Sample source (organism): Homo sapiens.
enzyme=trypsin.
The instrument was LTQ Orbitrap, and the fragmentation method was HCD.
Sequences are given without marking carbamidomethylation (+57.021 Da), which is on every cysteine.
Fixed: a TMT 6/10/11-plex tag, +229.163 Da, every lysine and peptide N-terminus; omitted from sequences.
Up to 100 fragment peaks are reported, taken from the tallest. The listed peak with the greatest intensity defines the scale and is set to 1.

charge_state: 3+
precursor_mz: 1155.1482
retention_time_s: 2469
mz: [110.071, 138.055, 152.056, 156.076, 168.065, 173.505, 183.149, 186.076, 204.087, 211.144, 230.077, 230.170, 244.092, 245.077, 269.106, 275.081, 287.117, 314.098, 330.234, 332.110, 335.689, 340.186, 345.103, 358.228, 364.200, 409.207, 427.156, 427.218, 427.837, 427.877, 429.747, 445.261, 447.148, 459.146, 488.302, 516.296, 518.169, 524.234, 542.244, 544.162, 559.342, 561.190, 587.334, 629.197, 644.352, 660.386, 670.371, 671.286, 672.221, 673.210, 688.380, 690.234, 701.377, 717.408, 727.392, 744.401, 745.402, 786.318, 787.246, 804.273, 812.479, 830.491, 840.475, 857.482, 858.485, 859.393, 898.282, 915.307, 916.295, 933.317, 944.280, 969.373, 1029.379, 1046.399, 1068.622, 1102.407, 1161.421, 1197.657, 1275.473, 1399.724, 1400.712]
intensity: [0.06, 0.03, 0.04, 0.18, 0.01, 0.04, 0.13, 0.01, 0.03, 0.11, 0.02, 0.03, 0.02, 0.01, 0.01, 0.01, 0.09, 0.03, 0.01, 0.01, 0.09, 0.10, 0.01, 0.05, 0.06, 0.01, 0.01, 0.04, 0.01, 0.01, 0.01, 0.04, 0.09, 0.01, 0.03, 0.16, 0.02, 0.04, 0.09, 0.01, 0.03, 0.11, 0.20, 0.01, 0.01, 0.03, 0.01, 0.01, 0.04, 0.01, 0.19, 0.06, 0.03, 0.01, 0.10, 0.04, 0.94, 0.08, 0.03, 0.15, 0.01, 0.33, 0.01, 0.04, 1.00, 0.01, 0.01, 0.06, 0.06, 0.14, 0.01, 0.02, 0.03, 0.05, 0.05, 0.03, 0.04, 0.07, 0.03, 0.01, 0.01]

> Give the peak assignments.
mz,ion
110.07,imm(H)
156.08,y1
183.15,int(IP-CO)
211.14,int(IP)
230.08,int(ND)
230.17,whole tag
244.09,int(EN)
245.08,int(DE)
269.11,y2-H2O
275.08,int(NC)
287.12,y2
314.10,int(ESD-H2O)
330.23,a2
332.11,int(ESD)
340.19,int(PLE)
345.10,int(DND)
358.23,b2
427.22,int(PLES)
445.26,b3
447.15,y3
459.15,int(NDND)
488.30,a4
516.30,b4
518.17,int(NENC)
542.24,int(PLESD)
544.16,y4-NH3
559.34,a5
561.19,y4
587.33,b5
660.39,a6
670.37,b6-H2O
671.29,int(PLESDE)
672.22,y5-H2O
673.21,y5-NH3
688.38,b6
690.23,y5
717.41,a7
727.39,b7-H2O
745.40,b7
787.25,y6-NH3
804.27,y6
830.49,a8
840.48,b8-H2O
858.49,b8
915.31,y7-H2O
916.30,y7-NH3
933.32,y7
1029.38,y8-NH3
1046.40,y8
1068.62,b10
1161.42,y9
1197.66,b11
1275.47,y10
1399.72,b13

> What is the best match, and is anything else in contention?
GASAATGIPLESDEDSNDNDNDIENENCMH
Conf.: 0.99
Runners-up: none found

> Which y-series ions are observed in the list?
y1, y2, y3, y4, y5, y6, y7, y8, y9 and y10.

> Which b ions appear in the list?
b2, b3, b4, b5, b6, b7, b8, b10, b11 and b13.

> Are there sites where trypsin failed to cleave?
None were missed.

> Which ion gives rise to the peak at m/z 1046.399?
The signal at m/z 1046.399 is annotated y8: the last 8 residues (IENENCMH), charge 1+.